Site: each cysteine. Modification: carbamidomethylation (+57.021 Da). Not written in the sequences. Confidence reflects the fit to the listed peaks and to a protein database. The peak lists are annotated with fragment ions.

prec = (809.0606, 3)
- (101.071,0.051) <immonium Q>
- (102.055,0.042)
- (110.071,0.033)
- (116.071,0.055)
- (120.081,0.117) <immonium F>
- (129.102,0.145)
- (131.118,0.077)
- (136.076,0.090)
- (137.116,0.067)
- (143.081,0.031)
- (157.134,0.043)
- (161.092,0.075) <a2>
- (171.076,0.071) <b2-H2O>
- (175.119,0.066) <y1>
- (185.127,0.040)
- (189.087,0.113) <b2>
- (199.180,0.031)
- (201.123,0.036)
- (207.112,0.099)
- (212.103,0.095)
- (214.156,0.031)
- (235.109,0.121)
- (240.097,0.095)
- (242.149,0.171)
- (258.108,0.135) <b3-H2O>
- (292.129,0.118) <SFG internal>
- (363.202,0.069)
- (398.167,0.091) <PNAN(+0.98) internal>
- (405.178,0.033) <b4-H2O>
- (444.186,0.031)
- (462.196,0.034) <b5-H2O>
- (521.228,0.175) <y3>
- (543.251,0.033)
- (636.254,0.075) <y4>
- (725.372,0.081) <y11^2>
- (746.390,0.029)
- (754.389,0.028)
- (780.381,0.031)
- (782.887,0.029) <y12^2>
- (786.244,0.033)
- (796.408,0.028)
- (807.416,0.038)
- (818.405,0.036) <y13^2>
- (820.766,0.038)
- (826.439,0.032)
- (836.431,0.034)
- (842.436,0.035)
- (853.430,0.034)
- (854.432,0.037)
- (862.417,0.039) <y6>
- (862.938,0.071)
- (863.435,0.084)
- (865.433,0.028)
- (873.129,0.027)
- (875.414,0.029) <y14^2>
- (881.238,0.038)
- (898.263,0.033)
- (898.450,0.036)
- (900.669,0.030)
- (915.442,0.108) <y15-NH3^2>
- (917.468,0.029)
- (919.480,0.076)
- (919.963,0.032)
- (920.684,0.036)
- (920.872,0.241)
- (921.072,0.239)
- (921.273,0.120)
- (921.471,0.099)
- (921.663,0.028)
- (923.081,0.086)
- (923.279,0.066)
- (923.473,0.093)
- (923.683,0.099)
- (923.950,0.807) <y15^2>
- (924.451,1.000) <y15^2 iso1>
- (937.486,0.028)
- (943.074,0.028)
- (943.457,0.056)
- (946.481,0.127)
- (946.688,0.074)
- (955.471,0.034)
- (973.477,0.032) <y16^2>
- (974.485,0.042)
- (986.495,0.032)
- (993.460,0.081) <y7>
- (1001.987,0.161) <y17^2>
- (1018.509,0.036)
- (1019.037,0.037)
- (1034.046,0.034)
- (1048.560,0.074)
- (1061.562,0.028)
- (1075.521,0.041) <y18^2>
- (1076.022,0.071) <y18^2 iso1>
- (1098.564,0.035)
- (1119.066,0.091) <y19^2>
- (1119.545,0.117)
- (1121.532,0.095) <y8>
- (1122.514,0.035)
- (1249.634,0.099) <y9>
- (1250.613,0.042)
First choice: STSFGVPNAN(+0.98)SIKQMLLDWCR
ID confidence: 90%
Competing matches: STSFGVPNANSIKQ(+0.98)MLLDWCR, probability 5%
Localization is not certain.
Mods: deamidation on N10; Chemical formula: C105H165N29O33S2; Calculated mass: 2424.1566 Da; Backbone bonds with an ion: 16 of 20; Protein: Smoothelin (SMTN, P53814); Neutral mass: 2424.160 Da; Order taken from the database: S1-T2, S11-I12, W19-C20

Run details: Source species: Homo sapiens. Conditions of this sample: material: FFPE prostate tissue; extract: whole cell protein extract; method: super-SILAC spike-in, SAX fractionation, Q Exactive. The peptides result from digestion with trypsin. MS2 fragmentation method: HCD.